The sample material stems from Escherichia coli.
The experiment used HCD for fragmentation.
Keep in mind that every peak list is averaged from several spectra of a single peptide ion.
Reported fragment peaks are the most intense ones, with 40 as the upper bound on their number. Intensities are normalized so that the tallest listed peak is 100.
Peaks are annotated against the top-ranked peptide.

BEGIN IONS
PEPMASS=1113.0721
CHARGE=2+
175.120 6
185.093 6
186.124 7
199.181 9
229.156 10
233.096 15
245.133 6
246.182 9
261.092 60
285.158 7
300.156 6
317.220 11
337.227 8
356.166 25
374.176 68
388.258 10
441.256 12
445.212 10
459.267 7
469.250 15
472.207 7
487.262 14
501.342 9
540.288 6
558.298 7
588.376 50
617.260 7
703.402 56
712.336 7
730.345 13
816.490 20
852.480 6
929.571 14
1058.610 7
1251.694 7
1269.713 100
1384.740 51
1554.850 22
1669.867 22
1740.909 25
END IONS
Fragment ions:
246.18  y2+
317.22  y3+
388.26  y4+
501.34  y5+
588.38  y6+
703.40  y7+
816.49  y8+
929.57  y9+
1058.61  y10+
1269.71  y12+
1384.74  y13+
1554.85  y15+
1669.87  y16+
1740.91  y17+
229.16  y2-NH3+
1251.69  y12-H2O+
300.16  int IAD
Best candidate: E(pyro)M(ox)LIADGIDPNELLN(deam)SLAAVK
Conf.: very strong
Theoretical neutral mass: 2224.1297 Da | Protein match: DNA-binding protein H-NS (hns, P0ACF8) | Species: Escherichia coli